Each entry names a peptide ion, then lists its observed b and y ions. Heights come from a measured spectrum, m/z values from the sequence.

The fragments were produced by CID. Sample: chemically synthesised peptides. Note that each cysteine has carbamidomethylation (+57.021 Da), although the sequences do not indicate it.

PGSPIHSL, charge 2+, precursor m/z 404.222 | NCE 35
132.102 : 105 [y1+], 155.081 : 211 [b2+], 219.134 : 579 [y2+], 242.114 : 474 [b3+], 283.668 : 263 [y5++], 295.158 : 316 [b6++], 327.184 : 105 [y6++], 338.674 : 947 [b7++],
339.166 : 421 [b4+], 356.193 : 421 [y3+], 452.250 : 158 [b5+], 469.277 : 368 [y4+], 566.330 : 1000 [y5+], 589.309 : 474 [b6+], 653.362 : 105 [y6+], 676.341 : 211 [b7+]

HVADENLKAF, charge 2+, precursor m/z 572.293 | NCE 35
166.086 : 30 [y1+], 237.135 : 420 [b2+], 308.172 : 30 [b3+], 365.218 : 100 [y3+], 390.188 : 10 [b7++], 423.199 : 160 [b4+], 454.235 : 160 [b8++], 478.302 : 20 [y4+],
489.754 : 1000 [b9++], 552.241 : 60 [b5+], 592.345 : 30 [y5+], 666.284 : 100 [b6+], 721.388 : 90 [y6+], 779.368 : 740 [b7+], 836.415 : 50 [y7+], 907.463 : 830 [b8+],
978.500 : 40 [b9+], 1006.520 : 90 [y9+]

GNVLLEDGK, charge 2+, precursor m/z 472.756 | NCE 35
172.072 : 270 [b2+], 204.134 : 30 [y2+], 271.140 : 410 [b3+], 319.161 : 100 [y3+], 384.224 : 290 [b4+], 387.224 : 60 [y7++], 448.204 : 390 [y4+], 497.308 : 190 [b5+],
561.288 : 840 [y5+], 626.351 : 60 [b6+], 674.372 : 1000 [y6+], 741.378 : 30 [b7+], 773.440 : 250 [y7+]

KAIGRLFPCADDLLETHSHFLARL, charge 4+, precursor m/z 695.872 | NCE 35
359.240 : 20 [y3+], 378.729 : 10 [y6++], 393.753 : 30 [b7++], 422.245 : 20 [y7++], 442.279 : 10 [b8++], 472.324 : 30 [y4+], 486.590 : 10 [b13+++], 490.775 : 30 [y8++],
522.295 : 30 [b9++], 541.299 : 160 [y9++], 556.290 : 60 [y14+++], 557.813 : 60 [b10++], 567.299 : 20 [b15+++], 579.969 : 20 [y15+++], 600.982 : 10 [b16+++], 605.820 : 70 [y10++],
615.327 : 60 [b11++], 619.393 : 100 [y5+], 639.430 : 90 [b6+], 646.668 : 70 [b17+++], 662.362 : 40 [y11++], 665.663 : 250 [y17+++], 672.840 : 100 [b12++], 675.679 : 50 [b18+++],
718.904 : 120 [y12++], 721.365 : 40 [b19+++], 729.382 : 40 [b13++], 756.452 : 90 [y6+], 770.388 : 60 [b20+++], 776.418 : 80 [y13++], 785.924 : 40 [b14++], 786.498 : 100 [b7+],
804.414 : 20 [y20+++], 808.083 : 20 [b21+++], 823.422 : 210 [y21+++], 831.762 : 20 [b22+++], 833.931 : 60 [y14++], 843.484 : 110 [y7+], 850.445 : 120 [b15++], 861.116 : 470 [y22+++],
869.450 : 110 [y15++], 883.551 : 70 [b8+], 884.795 : 1000 [y23+++], 900.969 : 30 [b16++], 949.465 : 60 [y16++], 969.499 : 30 [b17++], 980.542 : 50 [y8+], 997.991 : 140 [y17++],
1081.590 : 20 [y9+], 1210.633 : 10 [y10+], 1211.620 : 10 [b21++]

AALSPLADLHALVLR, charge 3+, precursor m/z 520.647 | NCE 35
256.166 : 40 [b3+], 343.198 : 110 [b4+], 411.271 : 120 [y7++], 468.785 : 10 [y8++], 500.355 : 20 [y4+], 504.303 : 20 [y9++], 560.846 : 20 [y10++], 571.393 : 10 [y5+],
609.372 : 1000 [y11++], 652.888 : 750 [y12++], 709.430 : 880 [y13++], 739.398 : 10 [b8+], 744.948 : 20 [y14++]

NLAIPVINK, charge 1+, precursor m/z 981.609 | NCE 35
299.171 : 60 [b3+], 374.240 : 60 [y3+], 412.255 : 40 [b4+], 509.308 : 20 [b5+], 570.361 : 1000 [y5+], 608.377 : 80 [b6+], 683.445 : 120 [y6+], 721.461 : 70 [b7+],
754.482 : 100 [y7+], 835.504 : 30 [b8+], 867.566 : 20 [y8+]

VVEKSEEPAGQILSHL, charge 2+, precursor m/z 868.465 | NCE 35
269.161 : 60 [y2+], 328.187 : 60 [b3+], 356.193 : 140 [y3+], 456.282 : 120 [b4+], 468.269 : 20 [y9++], 469.277 : 130 [y4+], 485.248 : 20 [b9++], 543.314 : 90 [b5+],
582.361 : 120 [y5+], 597.312 : 20 [y11++], 634.330 : 40 [b12++], 640.828 : 60 [y12++], 672.356 : 160 [b6+], 690.872 : 40 [b13++], 704.875 : 180 [y13++], 710.420 : 70 [y6+],
734.388 : 20 [b14++], 767.441 : 200 [y7+], 769.396 : 600 [y14++], 801.399 : 530 [b7+], 802.918 : 640 [b15++], 818.931 : 20 [y15++], 838.478 : 190 [y8+], 898.452 : 30 [b8+],
935.531 : 1000 [y9+], 969.489 : 60 [b9+], 1026.510 : 30 [b10+], 1064.573 : 150 [y10+], 1154.569 : 90 [b11+], 1193.616 : 110 [y11+], 1267.653 : 70 [b12+], 1280.648 : 300 [y12+],
1380.737 : 80 [b13+], 1408.743 : 20 [y13+], 1467.769 : 40 [b14+]

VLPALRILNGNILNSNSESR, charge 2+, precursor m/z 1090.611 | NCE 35
381.250 : 68 [b4+], 391.194 : 68 [y3+], 478.226 : 136 [y4+], 494.334 : 91 [b5+], 524.337 : 91 [b10++], 567.281 : 91 [y10++], 581.359 : 91 [b11++], 592.269 : 182 [y5+],
595.792 : 91 [y11++], 637.901 : 91 [b12++], 650.435 : 364 [b6+], 652.813 : 45 [y12++], 679.301 : 636 [y6+], 694.443 : 91 [b13++], 709.355 : 91 [y13++], 751.464 : 45 [b14++],
763.519 : 159 [b7+], 765.897 : 68 [y14++], 793.344 : 477 [y7+], 794.980 : 136 [b15++], 843.948 : 68 [y15++], 852.002 : 114 [b16++], 876.603 : 568 [b8+], 895.518 : 136 [b17++],
900.490 : 136 [y16++], 906.428 : 750 [y8+], 936.008 : 136 [y17++], 960.039 : 250 [b18++], 984.535 : 841 [y18++], 990.646 : 636 [b9+], 1003.555 : 273 [b19++], 1019.512 : 500 [y9+],
1041.077 : 182 [y19++], 1047.667 : 614 [b10+], 1133.555 : 227 [y10+], 1161.710 : 295 [b11+], 1190.576 : 977 [y11+], 1274.794 : 386 [b12+], 1304.619 : 1000 [y12+], 1387.878 : 614 [b13+],
1417.703 : 773 [y13+], 1501.921 : 318 [b14+], 1530.787 : 727 [y14+], 1588.953 : 159 [b15+], 1686.888 : 45 [y15+], 1702.996 : 159 [b16+], 1790.028 : 23 [b17+], 1919.071 : 727 [b18+]

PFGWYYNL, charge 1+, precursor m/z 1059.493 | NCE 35
302.150 : 20 [b3+], 409.208 : 10 [y3+], 488.229 : 200 [b4+], 572.271 : 50 [y4+], 651.293 : 490 [b5+], 758.351 : 50 [y5+], 814.356 : 1000 [b6+], 815.372 : 120 [y6+],
928.399 : 440 [b7+], 962.441 : 40 [y7+]

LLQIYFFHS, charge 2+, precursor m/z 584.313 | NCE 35
227.175 : 280 [b2+], 243.109 : 100 [y2+], 350.658 : 30 [y5++], 355.234 : 640 [b3+], 390.177 : 260 [y3+], 468.318 : 360 [b4+], 471.229 : 1000 [y7++], 527.771 : 630 [y8++],
531.792 : 450 [b8++], 537.246 : 650 [y4+], 631.381 : 290 [b5+], 700.309 : 920 [y5+], 778.450 : 130 [b6+], 813.393 : 820 [y6+], 925.518 : 120 [b7+], 941.452 : 750 [y7+],
1054.536 : 30 [y8+]

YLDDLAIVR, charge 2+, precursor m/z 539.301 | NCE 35
175.119 : 30 [y1+], 274.187 : 90 [y2+], 277.155 : 210 [b2+], 387.271 : 150 [y3+], 392.182 : 80 [b3+], 457.769 : 20 [y8++], 458.309 : 250 [y4+], 507.209 : 80 [b4+],
571.393 : 90 [y5+], 620.293 : 100 [b5+], 686.420 : 120 [y6+], 691.330 : 80 [b6+], 801.446 : 1000 [y7+], 804.414 : 60 [b7+], 903.482 : 40 [b8+], 914.531 : 50 [y8+]

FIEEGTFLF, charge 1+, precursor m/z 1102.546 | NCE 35
390.202 : 26 [b3+], 519.245 : 66 [b4+], 576.266 : 26 [b5+], 584.308 : 26 [y5+], 677.314 : 303 [b6+], 713.350 : 132 [y6+], 824.383 : 540 [b7+], 842.393 : 158 [y7+],
937.467 : 1000 [b8+], 955.477 : 39 [y8+]

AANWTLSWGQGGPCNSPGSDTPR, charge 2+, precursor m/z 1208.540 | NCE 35
373.219 : 50 [y3+], 443.204 : 30 [b4+], 488.246 : 20 [y4+], 544.251 : 20 [b5+], 575.278 : 40 [y5+], 594.259 : 30 [y11++], 622.770 : 60 [y12++], 632.300 : 70 [y6+],
651.281 : 20 [y13++], 657.336 : 80 [b6+], 715.310 : 10 [y14++], 729.353 : 670 [y7+], 743.821 : 50 [y15++], 744.367 : 40 [b7+], 816.385 : 260 [y8+], 836.860 : 20 [y16++],
880.376 : 40 [y17++], 930.447 : 240 [b8+], 987.468 : 120 [b9+], 1080.482 : 120 [y20++], 1090.458 : 50 [y10+], 1115.527 : 240 [b10+], 1137.503 : 80 [y21++], 1172.548 : 490 [b11+],
1187.511 : 590 [y11+], 1229.570 : 120 [b12+], 1244.532 : 430 [y12+], 1301.554 : 630 [y13+], 1429.612 : 190 [y14+], 1486.634 : 1000 [y15+], 1600.696 : 150 [b15+], 1672.713 : 510 [y16+],
1687.728 : 330 [b16+], 1759.745 : 440 [y17+], 1784.781 : 30 [b17+], 1841.802 : 50 [b18+], 1872.829 : 110 [y18+], 1928.834 : 30 [b19+], 1973.877 : 30 [y19+]

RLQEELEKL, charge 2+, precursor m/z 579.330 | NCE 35
260.197 : 120 [y2+], 389.239 : 30 [y3+], 398.251 : 30 [b3+], 501.279 : 10 [y8++], 502.324 : 60 [y4+], 513.783 : 70 [b8++], 527.294 : 80 [b4+], 631.366 : 40 [y5+],
656.336 : 190 [b5+], 769.420 : 350 [b6+], 898.463 : 1000 [b7+], 1026.558 : 60 [b8+]